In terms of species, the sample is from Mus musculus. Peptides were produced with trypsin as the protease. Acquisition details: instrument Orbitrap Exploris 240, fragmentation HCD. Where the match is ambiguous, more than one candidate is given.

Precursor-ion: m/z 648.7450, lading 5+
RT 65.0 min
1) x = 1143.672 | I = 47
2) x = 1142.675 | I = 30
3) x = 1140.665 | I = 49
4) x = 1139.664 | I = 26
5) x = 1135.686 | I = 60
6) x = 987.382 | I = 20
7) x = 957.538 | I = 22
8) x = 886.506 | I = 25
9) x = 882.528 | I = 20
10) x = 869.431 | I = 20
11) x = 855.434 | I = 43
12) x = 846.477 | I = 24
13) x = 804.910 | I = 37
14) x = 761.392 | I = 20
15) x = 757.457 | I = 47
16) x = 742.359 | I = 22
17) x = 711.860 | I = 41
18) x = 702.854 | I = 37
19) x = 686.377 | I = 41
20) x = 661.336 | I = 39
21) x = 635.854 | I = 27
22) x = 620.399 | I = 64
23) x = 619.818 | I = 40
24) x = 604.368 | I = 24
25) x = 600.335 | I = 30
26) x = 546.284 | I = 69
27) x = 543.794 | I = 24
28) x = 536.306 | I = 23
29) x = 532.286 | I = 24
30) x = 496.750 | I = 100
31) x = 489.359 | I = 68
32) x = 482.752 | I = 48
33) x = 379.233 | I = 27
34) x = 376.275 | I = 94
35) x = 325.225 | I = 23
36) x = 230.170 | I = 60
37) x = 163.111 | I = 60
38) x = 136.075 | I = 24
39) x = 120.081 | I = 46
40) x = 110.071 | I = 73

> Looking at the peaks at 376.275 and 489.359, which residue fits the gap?
Observed difference: 113.084. Matching residue: leucine or isoleucine (L/I). Residue mass: 113.084.

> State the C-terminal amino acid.
The residue is lysine (K).

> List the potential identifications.
(tmt)-ASVHC(cam)AHVFTTVSEITAIEAEHMLK(tmt)
P(correct): 0.99
Runners-up: none

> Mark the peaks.
376.275 [y1], 489.359 [y2], 620.399 [y3], 757.457 [y4], 379.233 [y4++], 886.506 [y5], 957.538 [y6], 543.794 [y7++], 600.335 [y8++], 635.854 [y9++], 686.377 [y10++], 855.434 [b6], 496.750 [b7++], 546.284 [b8++], 619.818 [b9++], 661.336 [b10-H2O++], 711.860 [b11-H2O++], 761.392 [b12-H2O++], 804.910 [b13-H2O++], 869.431 [b14-H2O++], 110.071 [immonium H], 120.081 [immonium F], 230.170 [tag ion]

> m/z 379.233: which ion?
For m/z 379.233, the assignment is y4++: the last 4 residues (HMLK), charge 2+.